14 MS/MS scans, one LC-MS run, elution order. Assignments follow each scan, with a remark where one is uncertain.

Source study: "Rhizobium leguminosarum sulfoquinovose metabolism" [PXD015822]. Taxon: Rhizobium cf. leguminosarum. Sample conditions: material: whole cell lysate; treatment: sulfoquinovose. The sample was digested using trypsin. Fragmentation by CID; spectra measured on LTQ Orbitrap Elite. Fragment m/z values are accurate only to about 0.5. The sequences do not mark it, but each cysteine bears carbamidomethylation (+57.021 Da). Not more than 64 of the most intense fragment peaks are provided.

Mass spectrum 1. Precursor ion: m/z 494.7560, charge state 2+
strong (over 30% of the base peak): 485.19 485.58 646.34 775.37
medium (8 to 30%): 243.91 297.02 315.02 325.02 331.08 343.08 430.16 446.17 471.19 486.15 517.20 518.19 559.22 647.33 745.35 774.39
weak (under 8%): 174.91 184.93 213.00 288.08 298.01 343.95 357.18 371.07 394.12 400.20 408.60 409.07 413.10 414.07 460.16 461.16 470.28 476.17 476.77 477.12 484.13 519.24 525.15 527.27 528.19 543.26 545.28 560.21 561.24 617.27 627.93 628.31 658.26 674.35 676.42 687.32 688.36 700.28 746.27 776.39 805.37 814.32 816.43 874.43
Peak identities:
y6	646.34
precursor-H2O 2+	485.58
b4	343.08
y6 M+1	647.33
y5	559.22
y4	446.17
a4	315.02
b3	243.91
y7	745.35
b4-H2O	325.02
y3	331.08
b5	430.16
y5 M+1	560.21
b6	543.26
b7	658.26
b6-H2O	525.15
y7 M+1	746.27
b9	814.32
y8	816.43
y6-H2O	628.31
Peptide: GDAVSIN(+0.98)GVR, probability 99%

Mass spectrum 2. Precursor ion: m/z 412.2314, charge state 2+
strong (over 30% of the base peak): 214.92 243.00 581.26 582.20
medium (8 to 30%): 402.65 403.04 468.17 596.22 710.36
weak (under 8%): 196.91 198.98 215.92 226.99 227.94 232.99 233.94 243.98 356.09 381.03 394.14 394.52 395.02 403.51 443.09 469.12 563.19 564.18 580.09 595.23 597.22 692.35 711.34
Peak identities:
y5	581.26
b2	243.00
a2	214.92
y5 M+1	582.20
y4	468.17
precursor-H2O 2+	403.04
y6	710.36
b3	356.09
y5-H2O	563.19
y6 M+1	711.34
y4 M+1	469.12
Peptide: LEISFSK, probability 99%

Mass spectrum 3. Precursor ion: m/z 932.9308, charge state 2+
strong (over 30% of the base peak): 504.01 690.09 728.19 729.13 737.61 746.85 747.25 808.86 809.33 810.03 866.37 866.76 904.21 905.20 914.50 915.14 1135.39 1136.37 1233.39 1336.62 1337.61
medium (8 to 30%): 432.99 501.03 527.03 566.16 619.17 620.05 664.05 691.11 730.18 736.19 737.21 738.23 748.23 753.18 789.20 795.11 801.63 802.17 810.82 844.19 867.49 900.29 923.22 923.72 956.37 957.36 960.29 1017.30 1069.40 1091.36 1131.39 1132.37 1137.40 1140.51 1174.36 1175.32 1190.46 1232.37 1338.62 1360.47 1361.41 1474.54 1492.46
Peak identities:
y14 2+	747.25
y7	690.09
y9	904.21
b4 or y5	504.01
y12	1233.39
y11	1132.37
precursor-H2O 2+	923.72
y6	619.17
y8	789.20
y10	1017.30
y14	1492.46
y13 or b12	1361.41
Peptide: MIQMQTN(+0.98)LDVADNSGAR, probability 60% / MIQMQ(+0.98)TNLDVADNSGAR, probability 15% / MIQ(+0.98)MQTNLDVADNSGAR, probability 5%

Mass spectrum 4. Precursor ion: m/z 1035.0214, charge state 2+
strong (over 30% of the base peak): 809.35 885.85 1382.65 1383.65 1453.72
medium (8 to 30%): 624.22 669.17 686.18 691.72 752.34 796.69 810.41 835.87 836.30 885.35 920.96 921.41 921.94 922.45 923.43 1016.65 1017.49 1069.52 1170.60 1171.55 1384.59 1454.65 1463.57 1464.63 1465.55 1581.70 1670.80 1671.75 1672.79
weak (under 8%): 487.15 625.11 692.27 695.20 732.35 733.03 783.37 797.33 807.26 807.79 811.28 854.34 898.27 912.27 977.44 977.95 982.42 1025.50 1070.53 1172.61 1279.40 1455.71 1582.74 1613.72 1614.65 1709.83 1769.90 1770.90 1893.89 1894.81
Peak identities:
y13	1382.65
y13 M+1	1383.65
y8	809.35
y17 2+	885.85
y14	1453.72
y11	1170.60
y16	1670.80
y16 M+1	1671.75
y18 2+	921.41
y16 2+	835.87
y9	922.45
y8 M+1	810.41
y11 M+1	1171.55
y14 M+1	1454.65
y5	624.22
y10	1069.52
b7	686.18
b7-NH3	669.17
y7	752.34
b16	1581.70
y9 M+1	923.43
y13 2+	691.72
b10-NH3	982.42
y19 2+	977.44
y5 M+1	625.11
y10 M+1	1070.53
y17 M+1	1770.90
y15 2+	807.79
precursor-H2O 2+	1025.50
b19	1893.89
y4	487.15
y15 M+1	1614.65
y17	1769.90
b9	898.27
b17	1709.83
b19 M+1	1894.81
b8	783.37
y6	695.20
y15	1613.72
b16 M+1	1582.74
Peptide: NLAVGCAPDTFLGGAHQLAR as its M+1 isotope, probability 98%

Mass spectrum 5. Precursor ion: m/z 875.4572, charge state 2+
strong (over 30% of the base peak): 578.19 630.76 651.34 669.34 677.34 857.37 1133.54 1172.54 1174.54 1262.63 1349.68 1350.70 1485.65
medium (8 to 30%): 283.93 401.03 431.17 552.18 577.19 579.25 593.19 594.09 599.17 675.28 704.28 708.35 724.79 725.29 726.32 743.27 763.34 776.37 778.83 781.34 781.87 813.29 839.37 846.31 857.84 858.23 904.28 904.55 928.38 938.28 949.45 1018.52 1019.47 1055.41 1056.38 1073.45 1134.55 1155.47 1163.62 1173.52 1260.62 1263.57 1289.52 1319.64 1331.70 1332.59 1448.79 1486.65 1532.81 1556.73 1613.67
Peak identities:
y12	1349.68
y5	578.19
y10	1133.54
y6	677.34
y12 M+1	1350.70
y11	1262.63
b11	1172.54
y7	776.37
y10 M+1	1134.55
y13 2+	724.79
y14 2+	781.34
y4	431.17
b10	1073.45
y11 M+1	1263.57
b6-H2O	599.17
y8	904.55
y13	1448.79
b14	1532.81
y12 2+	675.28
b12	1319.64
y9	1019.47
b10-H2O	1055.41
b11-NH3	1155.47
b11 M+1	1173.52
y5 M+1	579.25
y12-NH3	1332.59
b8	846.31
b10-H2O M+1	1056.38
Peptide: STLVSENN(+0.98)QVVFNVAK, probability 55% / STLVSEN(+0.98)NQVVFNVAK, probability 40%

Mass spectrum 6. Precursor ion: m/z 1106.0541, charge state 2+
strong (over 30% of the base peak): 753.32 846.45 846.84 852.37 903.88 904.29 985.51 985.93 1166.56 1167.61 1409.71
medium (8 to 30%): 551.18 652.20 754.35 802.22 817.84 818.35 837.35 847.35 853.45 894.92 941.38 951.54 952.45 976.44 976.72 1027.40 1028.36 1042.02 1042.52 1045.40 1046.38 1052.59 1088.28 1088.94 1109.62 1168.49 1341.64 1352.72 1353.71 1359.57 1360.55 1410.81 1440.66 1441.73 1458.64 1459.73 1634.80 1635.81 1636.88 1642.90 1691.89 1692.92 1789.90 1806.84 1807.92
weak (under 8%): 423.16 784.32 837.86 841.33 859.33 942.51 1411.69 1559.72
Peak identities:
y11	1166.56
y18 2+	985.93
y11 M+1	1167.61
y6	753.32
y7	852.37
y16 2+	846.45
y13	1409.71
y17 2+	904.29
y13 M+1	1410.81
y15 2+	817.84
y12	1352.72
b10	1045.40
y15	1634.80
y12 M+1	1353.71
y6 M+1	754.35
y17 M+1	1807.92
b15	1458.64
y15 M+1	1635.81
b10-H2O	1027.40
y5	652.20
y19 2+	1042.02
b10 M+1	1046.38
b14-H2O	1341.64
y17	1806.84
b15 M+1	1459.73
y7 M+1	853.45
y8	951.54
b14	1359.57
y10	1109.62
y16	1691.89
y18-H2O 2+	976.44
b15-H2O	1440.66
y17-NH3	1789.90
y16-H2O 2+	837.35
y9	1052.59
y4	551.18
b8	802.22
b14 M+1	1360.55
b9-H2O	841.33
y3	423.16
b8-H2O	784.32
b9	859.33
b16	1559.72
Peptide: GAIYN(+0.98)GPQGWGGTVVTTQLYK, probability 90%

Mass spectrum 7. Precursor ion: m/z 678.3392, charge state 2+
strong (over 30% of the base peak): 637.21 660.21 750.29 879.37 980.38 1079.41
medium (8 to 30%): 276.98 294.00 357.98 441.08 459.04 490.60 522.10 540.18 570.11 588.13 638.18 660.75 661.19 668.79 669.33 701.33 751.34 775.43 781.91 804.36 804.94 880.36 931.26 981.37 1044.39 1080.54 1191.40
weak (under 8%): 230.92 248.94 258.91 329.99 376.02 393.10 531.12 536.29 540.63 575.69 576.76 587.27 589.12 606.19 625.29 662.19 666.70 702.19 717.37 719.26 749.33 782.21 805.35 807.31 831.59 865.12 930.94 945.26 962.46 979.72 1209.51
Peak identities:
y8	980.38
y6	750.29
y7	879.37
y5	637.21
y9	1079.41
b4-H2O	459.04
y8 M+1	981.37
y6 M+1	751.34
y9 2+	540.18
y7 M+1	880.36
b5-H2O	588.13
y2	294.00
b3-H2O	357.98
y8 2+	490.60
precursor-H2O 2+	669.33
y4	522.10
b6-H2O	701.33
y5 M+1	638.18
y9 M+1	1080.54
b9-H2O	1044.39
b2	276.98
b10-H2O	1191.40
b8-H2O	945.26
b5-H2O M+1	589.12
y3	393.10
a2	248.94
b5	606.19
b2-H2O	258.91
b6	719.26
y8-H2O	962.46
b6-H2O M+1	702.19
Peptide: EFVTELN(+0.98)EVFK, probability 99%

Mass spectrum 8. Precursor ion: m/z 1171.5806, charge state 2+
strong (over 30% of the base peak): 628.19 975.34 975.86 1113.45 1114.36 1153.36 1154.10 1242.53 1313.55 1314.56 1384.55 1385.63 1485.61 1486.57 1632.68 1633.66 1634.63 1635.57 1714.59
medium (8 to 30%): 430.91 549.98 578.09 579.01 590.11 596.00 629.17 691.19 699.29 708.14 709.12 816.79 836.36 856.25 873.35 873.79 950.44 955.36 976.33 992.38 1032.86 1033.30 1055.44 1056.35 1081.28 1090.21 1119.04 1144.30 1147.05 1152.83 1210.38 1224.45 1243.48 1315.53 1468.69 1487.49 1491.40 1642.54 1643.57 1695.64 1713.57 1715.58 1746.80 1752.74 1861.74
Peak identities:
y14	1485.61
y15	1632.68
y18 2+	975.86
y14 M+1	1486.57
y13	1384.55
y12	1313.55
y6	628.19
y15 M+1	1633.66
y11	1242.53
y10	1113.45
y13 M+1	1385.63
y12 M+1	1314.56
y11 M+1	1243.48
b6-H2O	691.19
y7	699.29
b15	1713.57
y6 M+1	629.17
b5-H2O	578.09
y9	950.44
b14	1642.54
b14 M+1	1643.57
y16 2+	873.79
b7	856.25
y8	836.36
b10-H2O	1081.28
y11-H2O	1224.45
b5	596.00
y15 2+	816.79
b11-H2O	1210.38
y14-NH3	1468.69
b15-H2O	1695.64
Peptide: EFDGFIFTAAEYNHAPTAVLK as its M+1 isotope, probability 99%

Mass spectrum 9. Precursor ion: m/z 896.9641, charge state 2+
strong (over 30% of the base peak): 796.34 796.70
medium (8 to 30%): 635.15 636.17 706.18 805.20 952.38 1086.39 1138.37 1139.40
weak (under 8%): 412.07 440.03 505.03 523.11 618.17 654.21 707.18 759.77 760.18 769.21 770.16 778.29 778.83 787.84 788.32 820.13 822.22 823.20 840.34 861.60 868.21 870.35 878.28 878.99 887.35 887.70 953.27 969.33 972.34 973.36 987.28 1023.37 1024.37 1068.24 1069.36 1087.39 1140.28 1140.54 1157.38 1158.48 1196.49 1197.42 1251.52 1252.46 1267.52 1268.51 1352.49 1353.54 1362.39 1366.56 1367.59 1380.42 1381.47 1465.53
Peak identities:
y6	706.18
y5	635.15
y10	1138.37
y7	805.20
b11	1086.39
y8	952.38
y9	1023.37
y12	1352.49
y6 M+1	707.18
y11	1251.52
b8	769.21
b12	1157.38
y12 M+1	1353.54
y11 M+1	1252.46
precursor-H2O 2+	887.35
b11 M+1	1087.39
b9	840.34
y8 M+1	953.27
a5	412.07
y13	1465.53
b12 M+1	1158.48
y9 M+1	1024.37
b10	987.28
b9-H2O	822.22
b6-H2O	523.11
b10-H2O	969.33
b7	654.21
b5	440.03
b8 M+1	770.16
Peptide: TPGALTLDAFVAPYEAR as its M+1 isotope, probability 99%

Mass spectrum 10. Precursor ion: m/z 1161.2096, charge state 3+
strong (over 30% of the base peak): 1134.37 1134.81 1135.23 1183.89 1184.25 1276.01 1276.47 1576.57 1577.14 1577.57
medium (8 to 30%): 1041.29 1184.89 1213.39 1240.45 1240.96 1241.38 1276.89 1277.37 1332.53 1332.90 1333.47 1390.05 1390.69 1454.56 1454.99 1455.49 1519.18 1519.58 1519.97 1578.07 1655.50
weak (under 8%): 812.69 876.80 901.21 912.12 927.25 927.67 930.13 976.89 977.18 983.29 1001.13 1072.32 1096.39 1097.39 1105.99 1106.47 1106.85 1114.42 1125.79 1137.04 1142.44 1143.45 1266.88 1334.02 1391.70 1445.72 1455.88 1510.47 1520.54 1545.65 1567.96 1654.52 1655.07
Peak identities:
y19 2+	1134.81
y22 2+	1276.47
y27 2+	1577.14
y20 2+	1184.25
y21 2+	1240.96
y25 2+	1454.99
y24 2+	1390.05
y23 2+	1332.90
y26 2+	1519.18
b12	1213.39
y17 2+	1041.29
y18 2+	1105.99
y15 2+	927.67
b11	1114.42
y29 2+	1655.07
y16 2+	976.89
Peptide: ATGVDEEDIALVGEEVTEEGQLSDERYEELR as its M+1 isotope, probability 99%

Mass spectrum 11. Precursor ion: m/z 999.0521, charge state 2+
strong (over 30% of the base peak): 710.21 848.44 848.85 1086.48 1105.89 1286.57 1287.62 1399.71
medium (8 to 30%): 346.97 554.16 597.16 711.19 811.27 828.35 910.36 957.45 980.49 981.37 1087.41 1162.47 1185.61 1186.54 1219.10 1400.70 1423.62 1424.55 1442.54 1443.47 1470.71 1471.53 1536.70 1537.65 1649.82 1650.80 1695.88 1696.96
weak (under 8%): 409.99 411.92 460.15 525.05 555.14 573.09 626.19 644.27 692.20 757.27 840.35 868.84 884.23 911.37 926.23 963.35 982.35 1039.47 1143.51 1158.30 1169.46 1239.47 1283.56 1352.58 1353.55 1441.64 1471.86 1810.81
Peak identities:
y12	1286.57
y12 M+1	1287.62
y16 2+	848.44
y10	1086.48
y13	1399.71
b7	710.21
y16	1695.88
y11	1185.61
y13 M+1	1400.70
y11 M+1	1186.54
y14	1470.71
y10 M+1	1087.41
y16 M+1	1696.96
y8	828.35
b15	1536.70
b9	910.36
b8	811.27
y9	957.45
b16	1649.82
b7 M+1	711.19
b15 M+1	1537.65
b14 M+1	1424.55
b14	1423.62
b16 M+1	1650.80
y3	346.97
y14 M+1	1471.53
b6	597.16
b13	1352.58
b13 M+1	1353.55
y4	460.15
b12	1239.47
y6	644.27
y6-H2O	626.19
b7-H2O	692.20
b9 M+1	911.37
y7	757.27
y17	1810.81
b10	1039.47
Peptide: GKDPQAITVEEALALIAEK as its M+1 isotope, probability 99%

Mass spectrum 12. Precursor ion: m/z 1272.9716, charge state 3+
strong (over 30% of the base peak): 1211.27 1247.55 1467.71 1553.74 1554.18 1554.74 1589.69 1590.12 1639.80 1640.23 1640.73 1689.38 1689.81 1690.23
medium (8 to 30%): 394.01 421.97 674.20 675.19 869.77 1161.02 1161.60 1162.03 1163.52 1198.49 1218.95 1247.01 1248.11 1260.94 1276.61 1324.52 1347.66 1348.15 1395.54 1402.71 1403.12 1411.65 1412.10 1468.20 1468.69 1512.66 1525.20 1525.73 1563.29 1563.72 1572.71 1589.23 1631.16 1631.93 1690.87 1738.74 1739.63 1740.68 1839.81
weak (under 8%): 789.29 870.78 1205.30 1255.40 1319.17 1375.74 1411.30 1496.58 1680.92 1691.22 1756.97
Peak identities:
y28 2+	1554.18
y30 2+	1640.23
y31 2+	1689.81
y34 3+	1211.27
y29 2+	1590.12
y22 2+	1247.55
y26 2+	1468.20
y27 2+	1525.73
y15	1738.74
y6	674.20
y20 2+	1161.60
y10	1163.52
y25-H2O 2+	1402.71
b18 2+ or y15 2+	869.77
y24 2+	1347.66
y25 2+	1411.65
y11	1276.61
b30-H2O 2+	1563.29
b30 2+	1572.71
y21 2+	1218.95
y13	1512.66
y34-H2O 3+	1205.30
y12	1375.74
y31-H2O 2+	1680.92
y7	789.29
Peptide: QGPGVVTAGDIQTVGDIEILN(+0.98)PEHVICTLDEGAEIR, probability 95%

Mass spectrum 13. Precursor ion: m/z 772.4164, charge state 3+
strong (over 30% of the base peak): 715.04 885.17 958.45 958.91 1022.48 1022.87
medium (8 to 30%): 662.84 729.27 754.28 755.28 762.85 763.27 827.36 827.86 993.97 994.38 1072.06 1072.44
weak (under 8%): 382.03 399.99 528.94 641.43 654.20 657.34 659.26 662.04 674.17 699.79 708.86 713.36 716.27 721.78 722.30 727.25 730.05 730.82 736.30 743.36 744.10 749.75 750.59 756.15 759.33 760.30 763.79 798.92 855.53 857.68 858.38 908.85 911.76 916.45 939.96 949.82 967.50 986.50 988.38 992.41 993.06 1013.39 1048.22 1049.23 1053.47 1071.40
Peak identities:
y21 2+	1022.87
y19 2+	958.45
y22 3+	715.04
y18 2+	885.17
y22 2+	1072.44
y20 2+	993.97
y17 2+	827.36
y15 2+	763.27
y16 2+	798.92
y7	657.34
Peptide: TAVGAFN(+0.98)GAFATVLAHELGAAVVK, probability 98%

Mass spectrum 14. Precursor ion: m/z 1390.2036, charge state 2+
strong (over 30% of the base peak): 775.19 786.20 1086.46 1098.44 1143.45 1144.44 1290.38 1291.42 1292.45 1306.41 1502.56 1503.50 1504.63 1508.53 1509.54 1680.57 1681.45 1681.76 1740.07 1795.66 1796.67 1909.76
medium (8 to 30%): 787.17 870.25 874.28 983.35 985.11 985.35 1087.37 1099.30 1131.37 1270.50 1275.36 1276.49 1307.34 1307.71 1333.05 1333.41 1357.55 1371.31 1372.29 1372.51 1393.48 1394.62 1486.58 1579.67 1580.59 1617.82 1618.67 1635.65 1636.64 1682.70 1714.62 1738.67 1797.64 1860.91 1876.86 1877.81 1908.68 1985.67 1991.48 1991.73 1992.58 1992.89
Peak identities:
y10	1143.45
y16	1795.66
y16 M+1	1796.67
y15	1680.57
y13	1508.53
y13 M+1	1509.54
b10	1098.44
y15 M+1	1681.45
y10 M+1	1144.44
y11	1306.41
y9	1086.46
y17 M+1	1909.76
y6	775.19
b15	1635.65
y17	1908.68
b15 M+1	1636.64
y14	1579.67
y9 M+1	1087.37
y7	874.28
y11 M+1	1307.34
b15-NH3	1618.67
y14 M+1	1580.59
b8	870.25
y24 2+	1333.05
b12	1270.50
b9	983.35
y12	1393.48
a13	1357.55
y12 M+1	1394.62
b10 M+1	1099.30
Peptide: LPELGVNFIDTADSYGPDVSEWLIK as its M+1 isotope, probability 99%